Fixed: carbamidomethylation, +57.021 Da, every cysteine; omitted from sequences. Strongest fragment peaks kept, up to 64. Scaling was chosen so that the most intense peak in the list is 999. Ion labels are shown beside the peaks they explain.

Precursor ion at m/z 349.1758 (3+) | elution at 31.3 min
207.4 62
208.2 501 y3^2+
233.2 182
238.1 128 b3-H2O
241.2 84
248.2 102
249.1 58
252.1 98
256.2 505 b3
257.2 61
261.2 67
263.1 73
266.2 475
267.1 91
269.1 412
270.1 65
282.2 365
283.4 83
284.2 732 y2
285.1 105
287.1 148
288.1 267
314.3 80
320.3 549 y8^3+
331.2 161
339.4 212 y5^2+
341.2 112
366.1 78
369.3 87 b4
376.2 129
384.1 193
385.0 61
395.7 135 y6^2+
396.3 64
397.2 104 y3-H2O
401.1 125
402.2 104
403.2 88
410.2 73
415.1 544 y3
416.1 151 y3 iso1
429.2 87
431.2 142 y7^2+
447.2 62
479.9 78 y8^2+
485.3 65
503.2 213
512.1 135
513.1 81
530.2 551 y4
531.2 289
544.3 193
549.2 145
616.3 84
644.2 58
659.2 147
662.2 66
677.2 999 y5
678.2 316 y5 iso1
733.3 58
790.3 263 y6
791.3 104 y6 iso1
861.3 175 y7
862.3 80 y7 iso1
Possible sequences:
* SPALFDMHK (0.99)
Modified residues: none
Elemental formula: C47H72N12O13S
Calculated mass: 1044.5063 Da
Explained intensity: 53%
Protein: Glutamate--tRNA ligase (gltX, P22250)
Protein positions: 312-320
Protein's organism: Bacillus subtilis
Neutral mass: 1044.506 Da
Residues whose order the peaks leave open: H8-K9

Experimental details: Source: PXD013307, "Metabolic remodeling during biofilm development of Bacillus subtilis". The sample analysed here came from Bacillus subtilis subsp. subtilis NCIB 3610 = ATCC 6051 = DSM 10. The sample: strain: NCIB 3610; material: pellicle biofilm cells; time: 28 h. The digesting enzyme was trypsin. Note that fragmentation was by HCD. Fragment tolerance: 0.5 m/z.